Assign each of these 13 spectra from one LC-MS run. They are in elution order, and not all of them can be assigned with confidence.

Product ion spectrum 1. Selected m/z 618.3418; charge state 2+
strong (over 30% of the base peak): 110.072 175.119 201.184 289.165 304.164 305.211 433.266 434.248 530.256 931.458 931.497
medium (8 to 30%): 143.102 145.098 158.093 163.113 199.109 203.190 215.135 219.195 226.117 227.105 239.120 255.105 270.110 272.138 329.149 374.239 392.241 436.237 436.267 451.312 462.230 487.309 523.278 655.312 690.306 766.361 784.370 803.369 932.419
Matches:
1. [+304.2054]-SIVVEDNR (45%)
Measured neutral mass: 1234.669 Da
Ions assigned: y1+ (175.12), y2+ (289.17), b1+ (392.24), y1-NH3+ (158.09), y2-NH3+ (272.14), b2-H2O+ (487.31), whole tag (305.21)

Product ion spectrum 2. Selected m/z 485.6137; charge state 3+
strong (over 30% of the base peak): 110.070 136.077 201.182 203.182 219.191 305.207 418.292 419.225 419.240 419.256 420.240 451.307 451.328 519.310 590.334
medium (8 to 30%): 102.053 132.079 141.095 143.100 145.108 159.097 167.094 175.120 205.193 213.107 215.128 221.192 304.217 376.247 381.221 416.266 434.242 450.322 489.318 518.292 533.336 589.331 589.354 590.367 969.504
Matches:
1. [+304.2054]-INLGYNSLTR (35%)
Measured neutral mass: 1453.819 Da
Ions assigned: y1+ (175.12), y5+ (590.33), b1+ (418.29), Imm-Y (136.08)

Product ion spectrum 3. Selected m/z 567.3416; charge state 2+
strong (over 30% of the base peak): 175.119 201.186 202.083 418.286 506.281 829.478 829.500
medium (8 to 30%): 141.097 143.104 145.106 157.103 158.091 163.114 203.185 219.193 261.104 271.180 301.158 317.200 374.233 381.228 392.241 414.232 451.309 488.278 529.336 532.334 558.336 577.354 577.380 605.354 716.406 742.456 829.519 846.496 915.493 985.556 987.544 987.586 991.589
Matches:
1. [+304.2054]-SNVLQLR (65%)
Measured neutral mass: 1132.669 Da
Ions assigned: y1+ (175.12), y4+ (529.34), y6+ (742.46), b1+ (392.24), b2+ (506.28), b3+ (605.35), b5+ (846.50), y1-NH3+ (158.09), y2-NH3+ (271.18), b2-H2O+ (488.28), b5-NH3+ (829.48), a3+ (577.35), parent-H2O++ (558.34)

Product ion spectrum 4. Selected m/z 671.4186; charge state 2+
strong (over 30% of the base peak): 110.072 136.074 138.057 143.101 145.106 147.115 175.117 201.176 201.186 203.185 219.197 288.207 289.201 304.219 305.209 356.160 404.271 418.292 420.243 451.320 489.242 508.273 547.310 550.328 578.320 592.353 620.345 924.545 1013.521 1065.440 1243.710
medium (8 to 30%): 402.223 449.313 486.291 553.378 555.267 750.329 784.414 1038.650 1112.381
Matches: unknown
Measured neutral mass: 1340.823 Da

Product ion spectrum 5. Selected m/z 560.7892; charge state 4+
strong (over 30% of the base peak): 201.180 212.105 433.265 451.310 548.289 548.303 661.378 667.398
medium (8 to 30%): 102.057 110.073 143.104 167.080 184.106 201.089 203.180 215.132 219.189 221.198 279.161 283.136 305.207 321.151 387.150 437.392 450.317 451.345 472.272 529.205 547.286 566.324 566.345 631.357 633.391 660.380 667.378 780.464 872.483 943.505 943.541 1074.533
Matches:
1. [+304.2054]-FASDAANGMQYLSEK[+304.2054] (55%)
Measured neutral mass: 2239.128 Da
Ions assigned: y1+ (451.31), y3+ (667.40), y4+ (780.46), y5+ (943.54), y5++ (472.27)

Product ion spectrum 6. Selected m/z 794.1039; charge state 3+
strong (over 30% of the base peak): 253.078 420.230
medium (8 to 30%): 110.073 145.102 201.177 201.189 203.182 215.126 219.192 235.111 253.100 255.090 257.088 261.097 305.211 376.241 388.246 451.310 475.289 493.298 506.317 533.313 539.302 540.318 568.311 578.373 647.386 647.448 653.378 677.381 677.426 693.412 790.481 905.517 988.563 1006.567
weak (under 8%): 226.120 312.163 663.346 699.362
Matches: unidentified
Measured neutral mass: 2379.290 Da

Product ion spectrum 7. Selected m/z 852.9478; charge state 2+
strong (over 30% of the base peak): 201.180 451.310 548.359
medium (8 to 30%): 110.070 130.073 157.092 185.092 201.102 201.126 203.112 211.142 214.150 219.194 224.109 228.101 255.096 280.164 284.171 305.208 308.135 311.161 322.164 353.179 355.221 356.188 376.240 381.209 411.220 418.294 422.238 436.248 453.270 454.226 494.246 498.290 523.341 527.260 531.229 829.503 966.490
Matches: unassigned
Measured neutral mass: 1703.881 Da

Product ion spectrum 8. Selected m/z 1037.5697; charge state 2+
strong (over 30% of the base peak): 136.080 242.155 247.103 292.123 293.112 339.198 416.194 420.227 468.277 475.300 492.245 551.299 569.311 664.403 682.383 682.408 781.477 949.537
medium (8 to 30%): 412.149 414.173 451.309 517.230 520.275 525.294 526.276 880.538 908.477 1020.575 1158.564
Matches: unidentified
Measured neutral mass: 2073.125 Da

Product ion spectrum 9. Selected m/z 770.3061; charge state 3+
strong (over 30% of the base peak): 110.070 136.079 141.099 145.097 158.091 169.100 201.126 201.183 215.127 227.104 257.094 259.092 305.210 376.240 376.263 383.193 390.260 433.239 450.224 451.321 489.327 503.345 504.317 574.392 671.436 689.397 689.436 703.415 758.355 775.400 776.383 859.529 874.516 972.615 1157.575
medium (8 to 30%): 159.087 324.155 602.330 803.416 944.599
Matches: unknown
Measured neutral mass: 2307.896 Da

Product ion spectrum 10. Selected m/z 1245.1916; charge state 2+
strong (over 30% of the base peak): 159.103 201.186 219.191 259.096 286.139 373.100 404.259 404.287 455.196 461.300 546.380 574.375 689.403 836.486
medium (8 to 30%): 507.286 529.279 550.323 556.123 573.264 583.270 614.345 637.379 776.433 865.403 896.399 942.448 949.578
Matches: none found
Measured neutral mass: 2488.369 Da

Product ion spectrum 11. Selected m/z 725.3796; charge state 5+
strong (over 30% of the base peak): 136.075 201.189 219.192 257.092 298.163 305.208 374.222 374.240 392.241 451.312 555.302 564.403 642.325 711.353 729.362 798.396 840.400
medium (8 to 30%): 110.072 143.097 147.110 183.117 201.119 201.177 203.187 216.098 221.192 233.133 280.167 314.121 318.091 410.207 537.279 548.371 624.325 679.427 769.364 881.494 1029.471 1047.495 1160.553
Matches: unidentified
Measured neutral mass: 3621.862 Da

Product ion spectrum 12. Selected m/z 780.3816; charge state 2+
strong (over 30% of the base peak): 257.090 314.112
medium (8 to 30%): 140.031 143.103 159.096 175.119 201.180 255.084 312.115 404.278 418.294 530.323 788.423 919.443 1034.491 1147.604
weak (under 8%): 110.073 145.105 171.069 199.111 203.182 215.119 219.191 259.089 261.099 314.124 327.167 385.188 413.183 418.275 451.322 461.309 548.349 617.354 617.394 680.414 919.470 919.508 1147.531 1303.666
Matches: unidentified
Measured neutral mass: 1558.749 Da

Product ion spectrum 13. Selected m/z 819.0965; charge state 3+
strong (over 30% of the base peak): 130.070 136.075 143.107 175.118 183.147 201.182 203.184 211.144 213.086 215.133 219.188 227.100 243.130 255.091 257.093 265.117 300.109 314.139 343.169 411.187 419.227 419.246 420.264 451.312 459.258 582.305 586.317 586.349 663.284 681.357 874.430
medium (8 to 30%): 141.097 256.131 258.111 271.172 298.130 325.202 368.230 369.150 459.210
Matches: none found
Measured neutral mass: 2454.268 Da

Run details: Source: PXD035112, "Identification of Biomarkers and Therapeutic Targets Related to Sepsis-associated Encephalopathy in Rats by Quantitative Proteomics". Organism(s): Rattus norvegicus. The sample: strain: Sprague-Dawley; material: whole brain tissue; time: 24 h after surgery; mixed groups: cecal ligation and puncture sepsis and sham surgery. Cleavage enzyme: trypsin. MS/MS acquired on TripleTOF 5600.